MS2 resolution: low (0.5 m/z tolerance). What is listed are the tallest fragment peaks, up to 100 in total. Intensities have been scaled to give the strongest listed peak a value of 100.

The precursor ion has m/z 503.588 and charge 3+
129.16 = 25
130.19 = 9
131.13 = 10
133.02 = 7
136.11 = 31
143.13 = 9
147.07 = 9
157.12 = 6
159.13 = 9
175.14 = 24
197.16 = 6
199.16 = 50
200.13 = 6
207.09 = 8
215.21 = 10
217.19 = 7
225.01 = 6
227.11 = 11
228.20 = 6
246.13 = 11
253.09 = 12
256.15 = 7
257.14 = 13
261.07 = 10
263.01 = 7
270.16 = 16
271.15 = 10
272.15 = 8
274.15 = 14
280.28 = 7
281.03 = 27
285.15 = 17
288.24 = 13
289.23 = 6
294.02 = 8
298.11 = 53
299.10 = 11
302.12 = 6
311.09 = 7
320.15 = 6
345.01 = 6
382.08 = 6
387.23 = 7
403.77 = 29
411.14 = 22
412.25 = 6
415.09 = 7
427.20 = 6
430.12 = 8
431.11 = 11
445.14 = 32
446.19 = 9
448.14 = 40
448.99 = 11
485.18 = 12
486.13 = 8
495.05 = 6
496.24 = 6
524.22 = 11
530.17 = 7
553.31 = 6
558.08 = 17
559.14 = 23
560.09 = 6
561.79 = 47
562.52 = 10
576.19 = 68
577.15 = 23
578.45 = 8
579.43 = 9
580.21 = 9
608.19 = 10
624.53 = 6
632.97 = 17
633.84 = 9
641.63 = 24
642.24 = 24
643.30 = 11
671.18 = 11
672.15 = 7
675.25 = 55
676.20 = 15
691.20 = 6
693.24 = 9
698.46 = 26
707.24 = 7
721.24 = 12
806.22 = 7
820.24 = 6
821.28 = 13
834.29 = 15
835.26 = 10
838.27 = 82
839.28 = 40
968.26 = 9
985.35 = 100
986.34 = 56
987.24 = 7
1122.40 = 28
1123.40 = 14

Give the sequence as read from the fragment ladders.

Precursor m/z 503.588 at 3+ works out to 1507.742 Da neutral mass.

y ions read from the C-terminal end; the starting point is water plus a proton (19.018):
y1 175.14: +156.12 = R
y2 288.24: +113.10 = L/I
y3 448.14: +159.90 = C(+57.02)
y4 576.19: +128.05 = K/Q
y5 675.25: +99.06 = V
y6 838.27: +163.02 = Y
y7 985.35: +147.08 = F
y8 1122.40: +137.05 = H
From the last y ion to the intact peptide (MH+): 386.35 = residues not identified by this step

b ladder (N-terminus first), start = proton (1.007):
b2 227.11: +226.10 = a mass that would fit E + P, or L/I + L/I
b3 387.23: +160.12 = C(+57.02)
b4 524.22: +136.99 = H
b5 671.18: +146.96 = F
b6 834.29: +163.11 = Y

These singly charged ions give only part of the sequence: [226.10 Da]C[Carbamidomethyl]HFYV(K/Q)C[Carbamidomethyl]LR. Any L could be I.

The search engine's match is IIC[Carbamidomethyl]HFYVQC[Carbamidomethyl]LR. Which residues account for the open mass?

II accounts for the 226.10 gap (calc. 226.168).
The peptide's calculated mass is 1507.743 Da.

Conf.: secure
Annotation: 985.35: y7, 838.27: y6, 576.19: y4, 986.34: y7 13C, 675.25: y5, 199.16: a2, 561.79: y8^2+, 839.28: y6 13C, 448.14: y3, 136.11: immonium Y, 1122.40: y8, 698.46: y10^2+, 641.63: y9^2+, 175.14: y1, 559.14: y4-NH3, 577.15: y4 13C, 676.20: y5 13C, 834.29: b6, 1123.40: y8 13C, 288.24: y2, 821.28: y6-NH3, 448.99: y3 13C, 671.18: b5, 431.11: y3-NH3, 227.11: b2, 524.22: b4, 835.26: b6 13C, 430.12: y3-H2O, 387.23: b3, 560.09: y4-NH3 13C